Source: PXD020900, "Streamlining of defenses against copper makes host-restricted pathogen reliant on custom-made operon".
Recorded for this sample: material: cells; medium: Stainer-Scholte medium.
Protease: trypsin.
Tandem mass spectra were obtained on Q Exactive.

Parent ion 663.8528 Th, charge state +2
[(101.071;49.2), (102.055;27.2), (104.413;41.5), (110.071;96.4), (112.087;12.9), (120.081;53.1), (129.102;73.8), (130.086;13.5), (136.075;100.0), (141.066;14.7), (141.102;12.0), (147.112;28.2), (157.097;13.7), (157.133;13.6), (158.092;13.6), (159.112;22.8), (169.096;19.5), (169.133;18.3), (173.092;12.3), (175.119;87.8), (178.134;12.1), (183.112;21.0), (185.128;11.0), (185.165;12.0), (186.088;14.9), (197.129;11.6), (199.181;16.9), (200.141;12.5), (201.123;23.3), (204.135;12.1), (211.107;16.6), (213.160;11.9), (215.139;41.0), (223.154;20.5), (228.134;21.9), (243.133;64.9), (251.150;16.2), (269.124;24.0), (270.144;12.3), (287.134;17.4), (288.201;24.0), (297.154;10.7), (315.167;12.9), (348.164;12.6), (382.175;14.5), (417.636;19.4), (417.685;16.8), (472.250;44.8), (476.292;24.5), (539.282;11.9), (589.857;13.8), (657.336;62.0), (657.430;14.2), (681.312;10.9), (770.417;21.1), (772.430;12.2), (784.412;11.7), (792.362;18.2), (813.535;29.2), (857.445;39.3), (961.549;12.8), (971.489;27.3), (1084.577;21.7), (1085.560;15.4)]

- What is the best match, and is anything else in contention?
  {"LELNSLGQPAER": 0.99}

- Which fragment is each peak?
  101.071 Q immonium, 102.055 E immonium, 112.087 R-NH3 immonium, 158.092 y1-NH3, 175.119 y1, 215.139 a2, 243.133 b2, 287.134 y2-NH3, 297.154 internal-QPA, 315.167 internal-LNS, 472.250 y4, 539.282 b5-H2O, 657.336 y6, 770.417 y7, 857.445 y8, 971.489 y9, 1084.577 y10